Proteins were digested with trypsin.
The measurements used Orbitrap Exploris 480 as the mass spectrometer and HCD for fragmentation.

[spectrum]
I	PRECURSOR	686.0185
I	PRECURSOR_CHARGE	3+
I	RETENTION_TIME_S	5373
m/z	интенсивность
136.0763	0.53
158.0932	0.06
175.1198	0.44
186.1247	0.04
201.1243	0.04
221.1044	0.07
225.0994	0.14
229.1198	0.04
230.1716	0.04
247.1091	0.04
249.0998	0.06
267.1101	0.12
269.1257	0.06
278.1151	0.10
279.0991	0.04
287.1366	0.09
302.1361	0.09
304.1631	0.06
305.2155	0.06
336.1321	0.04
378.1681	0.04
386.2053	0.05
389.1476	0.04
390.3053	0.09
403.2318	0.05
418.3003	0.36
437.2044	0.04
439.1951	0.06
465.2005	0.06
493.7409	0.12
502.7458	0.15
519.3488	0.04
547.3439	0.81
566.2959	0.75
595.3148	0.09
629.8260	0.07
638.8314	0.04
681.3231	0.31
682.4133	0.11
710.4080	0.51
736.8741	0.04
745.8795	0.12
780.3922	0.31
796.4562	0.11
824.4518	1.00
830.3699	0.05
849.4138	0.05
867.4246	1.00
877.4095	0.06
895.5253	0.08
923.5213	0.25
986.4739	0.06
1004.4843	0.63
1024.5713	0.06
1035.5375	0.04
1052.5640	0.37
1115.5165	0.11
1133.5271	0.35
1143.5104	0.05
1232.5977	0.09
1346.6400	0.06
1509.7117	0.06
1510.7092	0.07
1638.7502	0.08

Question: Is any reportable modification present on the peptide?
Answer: Yes, list a TMTpro tag on the N-terminus.

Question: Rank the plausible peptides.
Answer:
- (+304.21)-IEYNVEHSVDYVER - secure

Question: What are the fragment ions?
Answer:
136.0763	immonium Y
158.0932	y1-17
175.1198	y1
201.1243	internal VE-28
225.0994	internal HS
229.1198	internal VE
249.0998	internal EH-18
267.1101	internal EH
278.1151	internal YN
279.0991	internal DY
287.1366	y2-17
302.1361	internal SVD
304.1631	y2
305.2155	whole tag
378.1681	internal VDY
386.2053	y3-17
390.3053	a1
403.2318	y3
418.3003	b1
439.1951	internal HSVD
465.2005	internal SVDY
493.7409	y8-18^2
502.7458	y8^2
519.3488	a2
547.3439	b2
566.2959	y4
595.3148	b7^2
629.8260	b8-18^2
638.8314	b8^2
681.3231	y5
682.4133	a3
710.4080	b3
736.8741	b10-18^2
745.8795	b10^2
780.3922	y6
796.4562	a4
824.4518	b4
849.4138	y7-18
867.4246	y7
895.5253	a5
923.5213	b5
986.4739	y8-18
1004.4843	y8
1024.5713	a6
1035.5375	b6-17
1052.5640	b6
1115.5165	y9-18
1133.5271	y9
1232.5977	y10
1346.6400	y11
1509.7117	y12
1510.7092	y12 13C
1638.7502	y13

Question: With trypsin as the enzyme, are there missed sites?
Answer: None.

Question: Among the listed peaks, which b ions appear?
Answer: b1, b2, b3, b4, b5, b6, b7, b8 and b10.

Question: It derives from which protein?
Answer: Syntaxin-1B (Stx1b, P61264), residues 232 to 245.